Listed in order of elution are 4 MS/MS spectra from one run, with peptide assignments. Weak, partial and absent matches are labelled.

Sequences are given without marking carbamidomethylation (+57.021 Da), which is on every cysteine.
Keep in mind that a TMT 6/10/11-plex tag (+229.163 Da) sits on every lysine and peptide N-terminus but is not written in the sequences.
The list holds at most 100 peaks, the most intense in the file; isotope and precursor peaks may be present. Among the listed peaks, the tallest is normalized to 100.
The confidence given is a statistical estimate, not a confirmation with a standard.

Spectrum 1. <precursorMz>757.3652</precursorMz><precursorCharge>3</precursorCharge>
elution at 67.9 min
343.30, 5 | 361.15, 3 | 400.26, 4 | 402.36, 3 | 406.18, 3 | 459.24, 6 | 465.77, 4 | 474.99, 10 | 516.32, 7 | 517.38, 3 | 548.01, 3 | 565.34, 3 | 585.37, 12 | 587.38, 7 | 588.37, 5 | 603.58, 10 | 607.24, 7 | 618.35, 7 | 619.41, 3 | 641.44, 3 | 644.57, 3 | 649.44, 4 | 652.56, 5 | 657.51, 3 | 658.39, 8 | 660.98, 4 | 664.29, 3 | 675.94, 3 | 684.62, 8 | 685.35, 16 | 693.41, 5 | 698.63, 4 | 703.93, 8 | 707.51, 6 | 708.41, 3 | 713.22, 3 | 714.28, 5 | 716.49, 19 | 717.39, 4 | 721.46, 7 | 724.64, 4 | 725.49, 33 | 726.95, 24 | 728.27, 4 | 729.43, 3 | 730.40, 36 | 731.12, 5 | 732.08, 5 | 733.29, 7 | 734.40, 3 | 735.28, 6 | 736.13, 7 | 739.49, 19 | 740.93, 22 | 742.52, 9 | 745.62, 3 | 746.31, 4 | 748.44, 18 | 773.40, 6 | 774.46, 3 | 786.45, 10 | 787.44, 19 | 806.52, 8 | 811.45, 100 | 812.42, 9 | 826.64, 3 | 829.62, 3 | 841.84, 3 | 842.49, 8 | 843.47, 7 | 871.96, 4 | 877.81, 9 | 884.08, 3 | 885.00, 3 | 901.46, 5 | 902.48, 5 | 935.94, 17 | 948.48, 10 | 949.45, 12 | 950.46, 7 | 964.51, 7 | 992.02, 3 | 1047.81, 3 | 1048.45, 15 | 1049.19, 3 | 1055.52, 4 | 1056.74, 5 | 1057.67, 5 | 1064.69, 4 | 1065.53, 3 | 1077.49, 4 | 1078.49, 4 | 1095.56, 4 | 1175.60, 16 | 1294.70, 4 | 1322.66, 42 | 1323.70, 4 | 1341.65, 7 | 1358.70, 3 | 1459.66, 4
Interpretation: LSGGGGESD[Dehydrated]GFFHPEGQPQR
Confidence in the match: 0.50
Other contenders: LSGGGGES[Dehydrated]DGFFHPEGQPQR, 0.30; anything else, 0.20
The doubt is over which residue is modified.
Organism: Homo sapiens | Measured neutral mass: 2269.074 Da
Fragment assignments (first sequence): 343.30 b1 | 400.26 y3 | 402.36 a2 | 474.99 y8 2+ | 585.37 y5 | 658.39 b6 | 730.40 b13 2+ | 742.52 y13 2+ | 787.44 b7 | 811.45 y7 | 812.42 y7 isotope | 871.96 b16 2+ | 935.94 b17 2+ | 948.48 y8 | 964.51 y19 2+ | 1048.45 b19 2+ | 1078.49 y9-NH3 | 1095.56 y9 | 1175.60 b11 | 1322.66 b12 | 1323.70 b12 isotope | 1459.66 b13

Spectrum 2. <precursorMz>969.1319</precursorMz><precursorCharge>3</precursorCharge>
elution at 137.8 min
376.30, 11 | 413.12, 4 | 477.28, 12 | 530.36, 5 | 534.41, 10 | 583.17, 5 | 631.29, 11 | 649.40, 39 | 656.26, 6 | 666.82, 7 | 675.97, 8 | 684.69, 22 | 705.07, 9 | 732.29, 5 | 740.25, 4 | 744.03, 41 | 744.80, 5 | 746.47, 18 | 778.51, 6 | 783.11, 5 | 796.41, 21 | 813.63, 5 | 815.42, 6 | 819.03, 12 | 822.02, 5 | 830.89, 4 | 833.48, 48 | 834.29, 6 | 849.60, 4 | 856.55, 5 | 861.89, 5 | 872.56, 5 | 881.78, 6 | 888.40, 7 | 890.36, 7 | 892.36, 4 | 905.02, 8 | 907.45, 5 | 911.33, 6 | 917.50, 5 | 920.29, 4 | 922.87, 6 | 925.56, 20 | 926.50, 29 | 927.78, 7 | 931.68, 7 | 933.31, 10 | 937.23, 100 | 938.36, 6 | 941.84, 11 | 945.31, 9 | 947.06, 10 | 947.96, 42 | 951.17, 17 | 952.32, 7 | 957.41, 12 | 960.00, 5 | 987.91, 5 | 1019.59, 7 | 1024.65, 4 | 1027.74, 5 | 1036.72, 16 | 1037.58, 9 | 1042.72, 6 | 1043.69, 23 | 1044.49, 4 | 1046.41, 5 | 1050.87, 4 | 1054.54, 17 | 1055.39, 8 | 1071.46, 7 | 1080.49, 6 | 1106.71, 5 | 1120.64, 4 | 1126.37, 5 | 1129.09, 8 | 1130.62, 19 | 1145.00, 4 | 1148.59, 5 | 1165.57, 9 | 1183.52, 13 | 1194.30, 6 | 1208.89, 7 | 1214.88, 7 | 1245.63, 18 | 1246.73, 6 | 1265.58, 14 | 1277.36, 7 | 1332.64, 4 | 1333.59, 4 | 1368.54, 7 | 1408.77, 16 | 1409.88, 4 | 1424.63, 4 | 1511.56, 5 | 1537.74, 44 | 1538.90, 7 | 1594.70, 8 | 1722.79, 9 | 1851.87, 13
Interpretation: LQQFSPLSDYEGQEEEM[Oxidation]N[Deamidated]GTK
Confidence in the match: 0.99
Other contenders: none in contention
Mods: oxidation on M17 and deamidation on N18 | Molecular formula: C119[13C]8H195N27[15N]2O46S | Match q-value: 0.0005 | Organism: Homo sapiens | Measured neutral mass: 2904.374 Da
Fragment assignments: 376.30 y1 | 477.28 y2 | 534.41 y3 | 631.29 y4-H2O | 649.40 y4 | 656.26 y9 2+ | 675.97 y10-H2O 2+ | 684.69 y10 2+ | 705.07 b10 2+ | 746.47 b4 | 796.41 y5 | 815.42 b5-H2O | 830.89 y12 2+ | 833.48 b5 | 834.29 b5 isotope | 861.89 b13 2+ | 888.40 y13 2+ | 907.45 y6-H2O | 917.50 b14-H2O 2+ | 925.56 y6 | 926.50 b14 2+ | 1043.69 b7 | 1054.54 y7 | 1055.39 y7 isotope | 1080.49 y17 2+ | 1129.09 b17 2+ | 1130.62 b8 | 1165.57 y8-H2O | 1183.52 y8 | 1245.63 b9 | 1246.73 b9 isotope | 1265.58 b20 2+ | 1368.54 y10 | 1408.77 b10 | 1409.88 b10 isotope | 1537.74 b11 | 1538.90 b11 isotope | 1594.70 b12 | 1722.79 b13 | 1851.87 b14

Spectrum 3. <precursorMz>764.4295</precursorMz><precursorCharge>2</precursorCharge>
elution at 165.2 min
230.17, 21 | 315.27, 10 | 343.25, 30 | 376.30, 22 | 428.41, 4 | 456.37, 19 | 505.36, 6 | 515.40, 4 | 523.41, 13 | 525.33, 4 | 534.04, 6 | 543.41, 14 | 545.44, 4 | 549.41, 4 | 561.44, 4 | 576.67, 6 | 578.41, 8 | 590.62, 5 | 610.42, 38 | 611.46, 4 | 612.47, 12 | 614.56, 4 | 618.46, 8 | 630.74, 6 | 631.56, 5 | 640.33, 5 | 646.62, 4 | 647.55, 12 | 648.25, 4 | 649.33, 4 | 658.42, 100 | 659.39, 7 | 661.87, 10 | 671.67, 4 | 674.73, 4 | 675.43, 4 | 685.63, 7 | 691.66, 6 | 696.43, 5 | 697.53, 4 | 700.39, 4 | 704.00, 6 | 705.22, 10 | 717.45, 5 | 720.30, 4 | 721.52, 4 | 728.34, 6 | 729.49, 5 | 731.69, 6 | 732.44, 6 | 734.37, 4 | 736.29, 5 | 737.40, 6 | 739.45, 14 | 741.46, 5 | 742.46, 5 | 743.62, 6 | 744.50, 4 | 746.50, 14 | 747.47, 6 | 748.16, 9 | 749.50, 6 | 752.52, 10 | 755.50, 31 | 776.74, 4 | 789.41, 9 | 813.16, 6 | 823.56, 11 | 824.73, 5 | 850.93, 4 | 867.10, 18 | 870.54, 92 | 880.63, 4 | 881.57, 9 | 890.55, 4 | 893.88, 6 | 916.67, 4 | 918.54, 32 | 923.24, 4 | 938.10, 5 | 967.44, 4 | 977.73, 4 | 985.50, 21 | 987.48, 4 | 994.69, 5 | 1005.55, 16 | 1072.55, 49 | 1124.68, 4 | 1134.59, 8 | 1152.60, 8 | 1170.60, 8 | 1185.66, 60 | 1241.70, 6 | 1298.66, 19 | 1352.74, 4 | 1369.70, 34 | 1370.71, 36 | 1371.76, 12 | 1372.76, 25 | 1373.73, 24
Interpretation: LLSDMESFK
Confidence in the match: 0.99
Other contenders: none in contention
Mods: only the fixed ones | Molecular formula: C63[13C]8H116N12[15N]2O20S | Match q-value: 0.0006 | Organism: Homo sapiens | Measured neutral mass: 1526.844 Da | Specificity: one end was not made by the enzyme
Fragment assignments: 315.27 a1 | 343.25 b1 | 376.30 y1 | 428.41 a2 | 456.37 b2 | 505.36 y2-H2O | 515.40 a3 | 523.41 y2 | 525.33 b3-H2O | 543.41 b3 | 610.42 y3 | 611.46 y3 isotope | 640.33 b4-H2O | 658.42 b4 | 659.39 b4 isotope | 739.45 y4 | 755.50 prec-H2O 2+ | 789.41 b5 | 870.54 y5 | 890.55 a6 | 918.54 b6 | 967.44 y6-H2O | 985.50 y6 | 987.48 b7-H2O | 1005.55 b7 | 1072.55 y7 | 1134.59 b8-H2O | 1152.60 b8 | 1185.66 y8

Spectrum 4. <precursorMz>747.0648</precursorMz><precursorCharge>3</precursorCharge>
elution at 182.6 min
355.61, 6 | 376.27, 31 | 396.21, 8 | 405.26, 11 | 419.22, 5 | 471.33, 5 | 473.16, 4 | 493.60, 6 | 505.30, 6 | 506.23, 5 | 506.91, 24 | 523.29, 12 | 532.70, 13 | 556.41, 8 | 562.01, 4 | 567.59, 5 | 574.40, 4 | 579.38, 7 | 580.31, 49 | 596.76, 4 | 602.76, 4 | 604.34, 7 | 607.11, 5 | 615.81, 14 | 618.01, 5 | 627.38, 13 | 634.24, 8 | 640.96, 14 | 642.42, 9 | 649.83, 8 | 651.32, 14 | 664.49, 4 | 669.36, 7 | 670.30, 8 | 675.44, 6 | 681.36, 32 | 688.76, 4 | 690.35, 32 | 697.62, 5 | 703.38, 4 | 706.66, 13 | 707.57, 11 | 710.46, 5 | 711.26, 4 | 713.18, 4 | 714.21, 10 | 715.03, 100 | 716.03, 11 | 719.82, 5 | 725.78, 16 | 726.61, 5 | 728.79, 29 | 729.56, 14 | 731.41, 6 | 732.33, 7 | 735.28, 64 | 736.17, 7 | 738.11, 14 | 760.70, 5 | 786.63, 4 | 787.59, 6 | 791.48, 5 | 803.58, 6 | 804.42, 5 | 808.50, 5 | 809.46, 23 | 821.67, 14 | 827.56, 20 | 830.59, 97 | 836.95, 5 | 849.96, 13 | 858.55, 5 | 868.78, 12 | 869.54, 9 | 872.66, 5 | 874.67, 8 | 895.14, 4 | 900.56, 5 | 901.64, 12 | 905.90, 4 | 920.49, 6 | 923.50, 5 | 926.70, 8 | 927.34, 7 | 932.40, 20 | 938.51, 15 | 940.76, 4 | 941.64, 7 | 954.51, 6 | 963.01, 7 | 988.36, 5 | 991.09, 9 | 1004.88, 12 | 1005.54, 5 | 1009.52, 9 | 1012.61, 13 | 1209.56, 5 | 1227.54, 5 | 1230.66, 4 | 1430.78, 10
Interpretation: AAALATVNAW[Dioxidation]AEQTGM[Oxidation]K
Confidence in the match: 0.90
Other contenders: none in contention
Mods: dioxidation on W10 and oxidation on M16 | Molecular formula: C91[13C]8H161N23[15N]2O31S | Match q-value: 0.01 | Organism: Homo sapiens | Measured neutral mass: 2238.173 Da
Fragment assignments: 376.27 y1 | 405.26 y5 2+ | 471.33 b8 2+ | 506.91 b9 2+ | 523.29 y2 | 556.41 b4 | 580.31 y3 | 615.81 b10 2+ | 627.38 b5 | 640.96 y9-H2O 2+ | 642.42 b11-H2O 2+ | 649.83 y9 2+ | 651.32 b11 2+ | 681.36 y4 | 710.46 b6-H2O | 791.48 y5-H2O | 809.46 y5 | 821.67 b14-H2O 2+ | 827.56 b7 | 830.59 b14 2+ | 849.96 b15-H2O 2+ | 920.49 y6-H2O | 932.40 b16 2+ | 938.51 y6 | 941.64 b8 | 1009.52 y7 | 1012.61 b9 | 1209.56 y8-H2O | 1227.54 y8 | 1230.66 b10 | 1430.78 b12

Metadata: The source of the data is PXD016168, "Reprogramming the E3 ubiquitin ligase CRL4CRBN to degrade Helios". The sample comes from Homo sapiens. Sample details: run type: fraction series; strain: Jurkat; material: cells; health: T-cell acute lymphoblastic leukemia cell line; time: 4 hours; tmt channels: vehicle (DMSO) x3, ALV1 1 µM, ALV2 1 µM; fraction: 7. The enzyme used for digestion was trypsin. Instrument: Orbitrap Fusion Lumos, CID. MS2 resolution: low (0.5 m/z tolerance).